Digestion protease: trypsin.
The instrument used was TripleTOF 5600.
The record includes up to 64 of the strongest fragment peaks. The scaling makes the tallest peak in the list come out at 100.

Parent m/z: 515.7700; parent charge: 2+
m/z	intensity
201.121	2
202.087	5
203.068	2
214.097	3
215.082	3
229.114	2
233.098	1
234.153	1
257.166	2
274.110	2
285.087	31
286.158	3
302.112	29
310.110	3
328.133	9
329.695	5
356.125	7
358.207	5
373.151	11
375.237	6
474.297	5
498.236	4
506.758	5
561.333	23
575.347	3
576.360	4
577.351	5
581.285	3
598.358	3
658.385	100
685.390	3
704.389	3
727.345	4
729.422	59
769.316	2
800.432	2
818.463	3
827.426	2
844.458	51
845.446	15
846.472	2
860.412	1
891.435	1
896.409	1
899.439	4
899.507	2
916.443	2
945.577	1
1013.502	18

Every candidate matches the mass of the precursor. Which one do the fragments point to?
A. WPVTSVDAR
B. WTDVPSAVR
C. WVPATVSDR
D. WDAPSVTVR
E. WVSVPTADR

Pick D, WDAPSVTVR. Matched b and y ions: 1 for A, 1 for B, 2 for C, 9 for D and 2 for E.

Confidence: 0.99
Fragment matches: 375.237 -> y3, 474.297 -> y4, 561.333 -> y5, 658.385 -> y6, 329.695 -> y6++, 729.422 -> y7, 844.458 -> y8, 302.112 -> b2, 373.151 -> b3, 358.207 -> y3-NH3, 827.426 -> y8-NH3, 506.758 -> parent-H2O++, 201.121 -> int. VT